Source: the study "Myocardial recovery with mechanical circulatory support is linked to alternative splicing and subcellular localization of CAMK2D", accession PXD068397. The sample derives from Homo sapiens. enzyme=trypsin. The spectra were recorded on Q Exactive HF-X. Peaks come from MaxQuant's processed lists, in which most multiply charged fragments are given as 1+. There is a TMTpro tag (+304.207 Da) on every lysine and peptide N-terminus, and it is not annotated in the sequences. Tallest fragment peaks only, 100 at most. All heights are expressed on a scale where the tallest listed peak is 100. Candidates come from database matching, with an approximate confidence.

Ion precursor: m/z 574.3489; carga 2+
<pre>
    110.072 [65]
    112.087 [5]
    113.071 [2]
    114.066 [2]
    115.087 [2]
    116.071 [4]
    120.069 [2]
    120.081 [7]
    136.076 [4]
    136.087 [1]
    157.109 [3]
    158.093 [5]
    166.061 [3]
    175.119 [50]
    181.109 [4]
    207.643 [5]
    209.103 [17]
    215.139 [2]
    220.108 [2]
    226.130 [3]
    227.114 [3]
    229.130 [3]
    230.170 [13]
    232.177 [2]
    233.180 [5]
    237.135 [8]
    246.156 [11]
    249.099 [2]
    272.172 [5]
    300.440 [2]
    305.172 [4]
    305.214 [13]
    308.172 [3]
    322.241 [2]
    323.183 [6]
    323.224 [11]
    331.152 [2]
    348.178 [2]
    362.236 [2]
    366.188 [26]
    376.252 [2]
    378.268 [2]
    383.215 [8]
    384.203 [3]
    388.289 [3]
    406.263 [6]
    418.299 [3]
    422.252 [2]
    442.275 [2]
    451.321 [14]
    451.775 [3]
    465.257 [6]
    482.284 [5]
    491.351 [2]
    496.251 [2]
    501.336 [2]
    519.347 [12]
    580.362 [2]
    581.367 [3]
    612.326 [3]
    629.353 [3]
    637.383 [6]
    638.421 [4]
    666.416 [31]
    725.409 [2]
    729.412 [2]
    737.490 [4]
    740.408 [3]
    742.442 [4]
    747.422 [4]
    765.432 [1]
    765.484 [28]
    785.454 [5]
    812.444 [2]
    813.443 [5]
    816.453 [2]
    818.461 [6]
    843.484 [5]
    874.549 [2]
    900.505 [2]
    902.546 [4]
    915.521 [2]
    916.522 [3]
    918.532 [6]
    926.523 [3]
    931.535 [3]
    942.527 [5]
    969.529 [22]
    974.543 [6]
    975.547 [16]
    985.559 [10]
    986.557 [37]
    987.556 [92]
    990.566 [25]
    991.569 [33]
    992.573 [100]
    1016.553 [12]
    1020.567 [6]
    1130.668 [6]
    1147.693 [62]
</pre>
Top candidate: TLFVHAR
Probability correct: 99%
Competing matches: none close
Calculated mass: 1146.6834 Da
Precursor mass error: -0.1 ppm
Intensity explained: 40%
Source protein: Cadherin-13 (CDH13, P55290)
Residues: 93-99
Taxon: Homo sapiens
Observed mass: 1146.683 Da
Stretches of unproven order: none
Interpreted peaks: 175.119 (y1), 246.156 (y2), 383.215 (y3), 482.284 (y4), 629.353 (y5), 742.442 (y6), 406.263 (b1), 519.347 (b2), 666.416 (b3), 765.484 (b4), 902.546 (b5), 451.775 (b5^2), 157.109 (y1-18), 158.093 (y1-17), 229.130 (y2-17), 366.188 (y3-17), 465.257 (y4-17), 612.326 (y5-17), 725.409 (y6-17), 501.336 (b2-18), 378.268 (a1), 491.351 (a2), 638.421 (a3), 737.490 (a4), 874.549 (a5), 1147.693 (parent), 308.172 (internal-VHA), 384.203 (internal-FVH), 110.072 (imm H), 112.087 (imm R-17), 120.081 (imm F), 305.214 (whole tag)